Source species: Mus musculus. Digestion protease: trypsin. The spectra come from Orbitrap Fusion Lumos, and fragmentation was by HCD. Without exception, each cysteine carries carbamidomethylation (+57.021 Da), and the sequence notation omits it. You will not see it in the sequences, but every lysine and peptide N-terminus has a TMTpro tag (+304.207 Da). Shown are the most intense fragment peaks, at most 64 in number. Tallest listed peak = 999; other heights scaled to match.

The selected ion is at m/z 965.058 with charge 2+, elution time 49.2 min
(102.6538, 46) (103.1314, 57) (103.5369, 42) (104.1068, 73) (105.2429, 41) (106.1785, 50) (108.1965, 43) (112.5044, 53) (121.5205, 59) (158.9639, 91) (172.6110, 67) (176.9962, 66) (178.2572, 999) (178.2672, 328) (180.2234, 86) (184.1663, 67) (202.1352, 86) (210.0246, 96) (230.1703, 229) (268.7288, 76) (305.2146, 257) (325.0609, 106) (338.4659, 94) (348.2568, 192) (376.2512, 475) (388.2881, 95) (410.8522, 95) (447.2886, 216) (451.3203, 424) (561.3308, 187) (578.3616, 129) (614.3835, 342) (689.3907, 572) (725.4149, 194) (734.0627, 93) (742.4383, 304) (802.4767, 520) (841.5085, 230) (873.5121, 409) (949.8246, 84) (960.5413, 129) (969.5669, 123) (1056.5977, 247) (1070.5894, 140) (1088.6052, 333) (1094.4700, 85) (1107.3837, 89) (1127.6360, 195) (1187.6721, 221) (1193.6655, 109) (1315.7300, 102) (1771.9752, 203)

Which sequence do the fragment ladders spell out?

The precursor, m/z 965.058 with charge state 2+, has neutral mass 1928.101 Da.

y ladder, starting at 19.018 for water plus a proton, read from the C-terminus:
y1 451.3203: +432.3025 = K(+304.21)
y2 614.3835: +163.0632 = Y
y3 742.4383: +128.0548 = Q
y4 841.5085: +99.0702 = V
y5 969.5669: +128.0584 = Q
y6 1056.5977: +87.0308 = S
y7 1127.6360: +71.0383 = A
Taking the last y ion from MH+ leaves 801.47 = a gap, left open

b ladder, starting at 1.007 for a proton, read from the N-terminus:
b1 376.2512: +375.2439 = A with the terminal +304.21
b2 447.2886: +71.0374 = A
b3 561.3308: +114.0422 = N
b4 689.3907: +128.0599 = Q
b5 802.4767: +113.0860 = L/I
b6 873.5121: +71.0354 = A
b7 960.5413: +87.0292 = S
b8 1088.6052: +128.0639 = Q
b9 1187.6721: +99.0669 = V
b10 1315.7300: +128.0579 = Q
Step from the last b ion to MH+ less water: 595.37 = maybe K(+304.21) + Y; order not shown

The sequence assigned to this spectrum is AANQLASQVQYK, and its computed mass is 1928.098 Da. Telling L from I takes more than these masses.

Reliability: 0.99
Peak labels: 305.2146 (cleaved tag), 348.2568 (a1), 376.2512 (b1), 447.2886 (b2), 451.3203 (y1), 561.3308 (b3), 614.3835 (y2), 689.3907 (b4), 725.4149 (y3-NH3), 742.4383 (y3), 802.4767 (b5), 841.5085 (y4), 873.5121 (b6), 960.5413 (b7), 969.5669 (y5), 1056.5977 (y6), 1070.5894 (b8-H2O), 1088.6052 (b8), 1127.6360 (y7), 1187.6721 (b9), 1315.7300 (b10)